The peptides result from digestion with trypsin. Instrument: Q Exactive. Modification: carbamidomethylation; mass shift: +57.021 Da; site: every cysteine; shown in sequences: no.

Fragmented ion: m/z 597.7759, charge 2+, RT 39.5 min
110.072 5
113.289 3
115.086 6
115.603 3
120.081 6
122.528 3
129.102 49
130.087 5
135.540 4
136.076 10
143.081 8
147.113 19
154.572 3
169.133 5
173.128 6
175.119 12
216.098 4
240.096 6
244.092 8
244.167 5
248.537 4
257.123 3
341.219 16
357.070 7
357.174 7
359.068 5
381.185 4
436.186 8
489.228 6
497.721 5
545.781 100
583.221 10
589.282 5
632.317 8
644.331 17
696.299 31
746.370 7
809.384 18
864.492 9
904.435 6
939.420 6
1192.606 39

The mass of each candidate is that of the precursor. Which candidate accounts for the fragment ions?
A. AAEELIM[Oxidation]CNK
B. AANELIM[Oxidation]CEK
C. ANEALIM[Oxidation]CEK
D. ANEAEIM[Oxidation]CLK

B - AANELIM[Oxidation]CEK. The counts of b and y ions that match are 2 for A, 7 for B, 5 for C and 2 for D.

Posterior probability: 0.99
Ion assignments:
- 147.113: y1
- 436.186: y3
- 583.221: y4
- 696.299: y5
- 809.384: y6
- 143.081: b2
- 257.123: b3
- 129.102: y1-H2O
- 130.087: y1-NH3
- 240.096: b3-NH3
- 115.086: a2
- 357.174: int. NEL